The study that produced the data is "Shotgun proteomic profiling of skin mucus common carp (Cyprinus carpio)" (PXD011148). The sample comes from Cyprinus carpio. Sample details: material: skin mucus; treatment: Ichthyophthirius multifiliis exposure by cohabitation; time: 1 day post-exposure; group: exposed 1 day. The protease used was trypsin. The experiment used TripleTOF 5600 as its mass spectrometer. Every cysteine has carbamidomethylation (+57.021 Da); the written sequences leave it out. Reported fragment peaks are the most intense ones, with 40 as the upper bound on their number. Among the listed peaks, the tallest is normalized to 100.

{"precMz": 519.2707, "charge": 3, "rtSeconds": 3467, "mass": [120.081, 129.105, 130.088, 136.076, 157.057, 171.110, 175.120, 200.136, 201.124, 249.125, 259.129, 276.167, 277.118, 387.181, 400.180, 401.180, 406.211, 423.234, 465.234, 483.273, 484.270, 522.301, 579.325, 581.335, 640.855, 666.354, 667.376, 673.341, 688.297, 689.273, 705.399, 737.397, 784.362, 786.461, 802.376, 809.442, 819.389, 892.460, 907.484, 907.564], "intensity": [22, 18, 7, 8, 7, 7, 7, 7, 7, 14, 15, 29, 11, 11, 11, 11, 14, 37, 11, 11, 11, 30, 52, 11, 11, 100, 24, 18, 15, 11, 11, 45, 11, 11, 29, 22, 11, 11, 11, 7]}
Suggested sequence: ANNTTFGLASGVFTR
Confidence: 90%
Other contenders: none in contention
Modified residues: none; Formula: C68H106N20O22; Calculated monoisotopic mass: 1554.7791 Da; Backbone bonds with an ion: 9 of 14; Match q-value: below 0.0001; Measured neutral mass: 1554.790 Da; Residues whose order the peaks leave open: A1-T4, T5-F6, G7-L8
What each peak is:
120.081 F immonium
175.120 y1
249.125 TF internal
276.167 y2
401.180 b4
406.211 y3-17
423.234 y3
522.301 y4
579.325 y5
666.354 y6
688.297 b7-18
737.397 y7
802.376 b8-17
819.389 b8
907.484 y9